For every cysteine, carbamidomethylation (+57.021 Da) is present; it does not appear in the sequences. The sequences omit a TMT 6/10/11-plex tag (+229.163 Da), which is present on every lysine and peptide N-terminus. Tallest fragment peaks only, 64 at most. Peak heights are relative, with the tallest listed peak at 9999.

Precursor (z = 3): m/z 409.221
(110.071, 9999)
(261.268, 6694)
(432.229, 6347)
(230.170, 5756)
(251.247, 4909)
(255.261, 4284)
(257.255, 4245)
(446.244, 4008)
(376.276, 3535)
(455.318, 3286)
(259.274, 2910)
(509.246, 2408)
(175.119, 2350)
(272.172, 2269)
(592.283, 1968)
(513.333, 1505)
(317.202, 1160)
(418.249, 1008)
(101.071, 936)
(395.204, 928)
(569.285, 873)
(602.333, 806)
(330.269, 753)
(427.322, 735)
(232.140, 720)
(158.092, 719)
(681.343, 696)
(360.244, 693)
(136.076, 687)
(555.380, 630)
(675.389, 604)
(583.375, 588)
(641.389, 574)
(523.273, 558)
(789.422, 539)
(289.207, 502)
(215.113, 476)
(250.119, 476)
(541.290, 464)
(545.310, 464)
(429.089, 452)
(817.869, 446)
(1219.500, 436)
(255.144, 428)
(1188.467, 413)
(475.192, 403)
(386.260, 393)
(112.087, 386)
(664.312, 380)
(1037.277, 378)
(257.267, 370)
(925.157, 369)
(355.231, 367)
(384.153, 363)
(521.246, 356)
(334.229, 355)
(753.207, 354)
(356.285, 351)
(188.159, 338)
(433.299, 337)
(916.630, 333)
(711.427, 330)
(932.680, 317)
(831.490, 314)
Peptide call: SEVGTNHPR (99%)
Mods: only the fixed ones; Chemical formula: C48[13C]4H85N16[15N]O17; Theoretical neutral mass: 1224.6414 Da; Bonds covered: 7 of 8; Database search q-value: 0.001; Neutral mass: 1224.641 Da
Matched peaks: y1 at 175.12, y2 at 272.17, y4 at 523.27, y6 at 681.34, b1 at 317.20, b2 at 446.24, b3 at 545.31, b4 at 602.33, y1-NH3 at 158.09, y2-NH3 at 255.14, y6-NH3 at 664.31, a1 at 289.21, a2 at 418.25, Imm-H at 110.07, Imm-R-NH3 at 112.09, tag ion at 230.17

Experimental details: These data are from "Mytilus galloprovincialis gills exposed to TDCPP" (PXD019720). Sample organism: Mytilus galloprovincialis. Enzyme used for proteolysis: trypsin. Instrument for these spectra: LTQ Orbitrap Elite.